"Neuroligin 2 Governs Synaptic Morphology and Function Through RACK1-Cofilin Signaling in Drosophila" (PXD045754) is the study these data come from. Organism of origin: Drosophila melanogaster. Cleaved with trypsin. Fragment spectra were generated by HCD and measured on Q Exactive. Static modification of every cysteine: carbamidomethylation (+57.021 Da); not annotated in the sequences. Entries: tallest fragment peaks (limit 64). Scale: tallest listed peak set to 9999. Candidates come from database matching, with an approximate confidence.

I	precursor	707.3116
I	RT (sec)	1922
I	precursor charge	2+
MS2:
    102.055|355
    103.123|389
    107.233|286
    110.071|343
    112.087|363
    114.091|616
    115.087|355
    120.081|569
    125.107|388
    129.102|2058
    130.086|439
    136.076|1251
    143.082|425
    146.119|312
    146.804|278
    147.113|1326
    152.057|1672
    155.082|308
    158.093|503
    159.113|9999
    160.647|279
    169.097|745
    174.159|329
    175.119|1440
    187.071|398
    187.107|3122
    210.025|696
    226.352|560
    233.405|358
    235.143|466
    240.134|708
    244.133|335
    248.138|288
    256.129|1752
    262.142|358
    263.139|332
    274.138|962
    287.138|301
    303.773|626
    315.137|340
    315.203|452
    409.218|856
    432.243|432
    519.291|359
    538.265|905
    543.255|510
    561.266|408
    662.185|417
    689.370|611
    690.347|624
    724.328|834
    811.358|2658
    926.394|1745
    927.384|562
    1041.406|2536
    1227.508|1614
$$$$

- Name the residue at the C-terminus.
  Arginine (R)

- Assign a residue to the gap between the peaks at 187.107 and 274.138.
  Between the peaks lies a gap of 87.031, matching serine (S), for which the residue mass is 87.032.

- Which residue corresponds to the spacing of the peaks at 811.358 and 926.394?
  gap=115.036; residue=aspartate (D); residue mass=115.027

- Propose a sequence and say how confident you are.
  #1 SVSVDDSGEEFSR [99%]

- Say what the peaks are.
  159.113 → a2
187.107 → b2
811.358 → y7
1041.406 → y9
256.129 → b3-H2O
926.394 → y8
1227.508 → y11
175.119 → y1
274.138 → b3
538.265 → y4
409.218 → y3
724.328 → y6
169.097 → b2-H2O
120.081 → immonium F
158.093 → y1-NH3
187.071 → GE internal
112.087 → immonium R-NH3
102.055 → immonium E

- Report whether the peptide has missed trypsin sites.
  There are none.

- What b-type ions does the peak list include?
  b2 and b3.

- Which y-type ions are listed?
  y1, y3, y4, y6, y7, y8, y9 and y11.

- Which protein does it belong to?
  Uncharacterized protein DmX (Rbcn-3A, Q24593), residues 516 to 528.